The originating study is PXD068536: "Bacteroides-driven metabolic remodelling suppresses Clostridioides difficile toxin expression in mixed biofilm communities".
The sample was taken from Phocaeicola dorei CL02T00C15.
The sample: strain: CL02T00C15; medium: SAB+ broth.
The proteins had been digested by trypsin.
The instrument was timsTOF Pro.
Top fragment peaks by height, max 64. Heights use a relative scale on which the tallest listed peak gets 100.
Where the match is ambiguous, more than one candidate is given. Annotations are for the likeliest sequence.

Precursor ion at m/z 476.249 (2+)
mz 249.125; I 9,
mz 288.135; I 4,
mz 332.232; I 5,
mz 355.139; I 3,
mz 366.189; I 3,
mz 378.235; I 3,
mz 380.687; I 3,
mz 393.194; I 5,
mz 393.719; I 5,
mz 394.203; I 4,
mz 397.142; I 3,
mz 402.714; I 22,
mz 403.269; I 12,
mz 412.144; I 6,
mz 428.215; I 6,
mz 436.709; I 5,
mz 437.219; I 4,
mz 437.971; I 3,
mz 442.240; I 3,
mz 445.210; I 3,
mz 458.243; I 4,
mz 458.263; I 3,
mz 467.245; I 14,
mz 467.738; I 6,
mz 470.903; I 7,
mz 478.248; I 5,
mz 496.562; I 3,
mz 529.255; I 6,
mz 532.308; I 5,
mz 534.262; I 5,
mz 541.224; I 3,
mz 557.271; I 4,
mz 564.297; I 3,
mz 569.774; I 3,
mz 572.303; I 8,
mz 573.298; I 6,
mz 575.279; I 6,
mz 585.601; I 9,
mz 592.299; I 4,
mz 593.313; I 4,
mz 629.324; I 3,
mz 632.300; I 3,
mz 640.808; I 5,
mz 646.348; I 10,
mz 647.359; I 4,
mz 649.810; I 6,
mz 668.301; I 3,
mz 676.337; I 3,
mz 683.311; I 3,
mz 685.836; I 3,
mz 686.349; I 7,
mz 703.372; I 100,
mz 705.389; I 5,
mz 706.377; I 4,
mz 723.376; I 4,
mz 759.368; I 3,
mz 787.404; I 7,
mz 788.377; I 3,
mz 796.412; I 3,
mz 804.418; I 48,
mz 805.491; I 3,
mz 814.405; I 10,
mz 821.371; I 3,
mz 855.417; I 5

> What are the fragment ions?
ion	m/z
y3 +GKK	332.232
y4 +A	403.269
y5 +E	532.308
y6 +N	646.348
y7 +G	703.372
y8 +T	804.418
y8++	402.714
b2 +FT	249.125
y6-NH3	629.324
y7-NH3	686.349
y8-NH3	787.404
y8-NH3++	394.203
b3-H2O	288.135
precursor-H2O++	467.245
precursor-NH3++	467.738

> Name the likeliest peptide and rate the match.
- FTGNEAGKK, firm, 99%

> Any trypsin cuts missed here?
1 (after K8).